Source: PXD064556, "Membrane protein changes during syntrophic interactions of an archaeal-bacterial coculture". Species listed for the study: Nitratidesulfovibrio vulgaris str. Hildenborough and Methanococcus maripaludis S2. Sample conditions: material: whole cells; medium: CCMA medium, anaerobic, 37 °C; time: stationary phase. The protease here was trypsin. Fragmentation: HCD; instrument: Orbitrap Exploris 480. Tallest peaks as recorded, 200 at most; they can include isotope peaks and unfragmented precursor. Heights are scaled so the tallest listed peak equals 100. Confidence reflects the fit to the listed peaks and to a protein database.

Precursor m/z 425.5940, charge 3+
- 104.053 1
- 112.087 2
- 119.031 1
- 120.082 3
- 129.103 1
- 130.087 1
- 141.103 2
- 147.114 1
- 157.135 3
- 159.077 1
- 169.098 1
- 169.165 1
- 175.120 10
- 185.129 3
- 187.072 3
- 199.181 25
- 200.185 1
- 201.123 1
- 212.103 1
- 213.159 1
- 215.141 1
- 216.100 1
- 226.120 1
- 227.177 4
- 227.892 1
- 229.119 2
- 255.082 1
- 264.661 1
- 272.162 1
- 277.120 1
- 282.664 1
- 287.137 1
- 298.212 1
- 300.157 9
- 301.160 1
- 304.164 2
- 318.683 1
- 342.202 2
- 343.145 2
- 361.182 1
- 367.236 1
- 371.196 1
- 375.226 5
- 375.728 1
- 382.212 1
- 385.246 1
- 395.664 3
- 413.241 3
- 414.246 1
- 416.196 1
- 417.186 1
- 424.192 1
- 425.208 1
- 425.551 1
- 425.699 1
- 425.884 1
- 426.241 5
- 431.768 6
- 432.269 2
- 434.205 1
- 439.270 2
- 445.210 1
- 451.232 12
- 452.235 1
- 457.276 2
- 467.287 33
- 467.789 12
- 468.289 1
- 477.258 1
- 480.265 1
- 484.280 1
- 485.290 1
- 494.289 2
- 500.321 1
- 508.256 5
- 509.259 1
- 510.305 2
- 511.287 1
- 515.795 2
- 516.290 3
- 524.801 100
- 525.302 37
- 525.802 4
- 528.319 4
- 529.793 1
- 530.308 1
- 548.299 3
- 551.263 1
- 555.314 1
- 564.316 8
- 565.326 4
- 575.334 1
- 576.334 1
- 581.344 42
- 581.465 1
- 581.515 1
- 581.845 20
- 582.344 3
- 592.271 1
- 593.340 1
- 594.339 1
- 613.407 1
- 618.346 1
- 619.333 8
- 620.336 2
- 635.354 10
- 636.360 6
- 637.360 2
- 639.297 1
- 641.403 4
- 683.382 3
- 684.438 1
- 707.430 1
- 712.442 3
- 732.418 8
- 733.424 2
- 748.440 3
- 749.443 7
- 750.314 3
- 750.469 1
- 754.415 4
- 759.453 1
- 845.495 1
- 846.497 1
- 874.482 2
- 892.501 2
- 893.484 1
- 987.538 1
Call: IIDAILAAYRR
Probability correct: 0.99
Formula: C58H99N17O15
Calculated mass: 1273.7507 Da
Precursor error: +7.5 ppm
Bond coverage: 8 of 10
Source protein: Pyrroline-5-carboxylate reductase (proC, Q729L8)
Organism: Nitratidesulfovibrio vulgaris
Observed mass: 1273.760 Da
Residues the ladder does not order: Y9-R10
Assigned peaks: 524.801 is y9++; 581.344 is y10++; 525.302 is y9++ iso1; 467.287 is y8++; 199.181 is a2; 581.845 is y10++ iso1; 467.789 is y8++ iso1; 175.120 is y1; 300.157 is internal-IDA; 619.333 is y5-NH3; 732.418 is y6-NH3; 749.443 is y6; 431.768 is y7++; 375.226 is y6++; 525.802 is y9++ iso2; 227.177 is b2; 157.135 is internal-AI-CO; 548.299 is y4-NH3; 582.344 is y10++ iso2; 187.072 is internal-DA; 413.241 is b4; 516.290 is y9-NH3++; 185.129 is internal-AI; 733.424 is y6-NH3 iso1; 112.087 is R-NH3 immonium; 432.269 is y7++ iso1; 229.119 is internal-ID; 494.289 is y3; 620.336 is y5-NH3 iso1; 342.202 is b3; 515.795 is y9-H2O++; 200.185 is a2 iso1; 318.683 is y5++; 468.289 is y8++ iso2; 375.728 is y6++ iso1; 159.077 is internal-DA-CO; 477.258 is y3-NH3; 385.246 is a4; 845.495 is y7-NH3; 301.160 is internal-IDA iso1; 201.123 is internal-ID-CO; 414.246 is b4 iso1; 298.212 is internal-AIL; 846.497 is y7-NH3 iso1
Probable second peptide in the scan: KINTALALFER, 3+, precursor 425.92. Ions: 304.164 is y2; 451.232 is y3; 457.276 is b4; 528.319 is b5; 564.316 is y4; 635.354 is y5; 641.403 is b6; 712.442 is b7; 748.440 is y6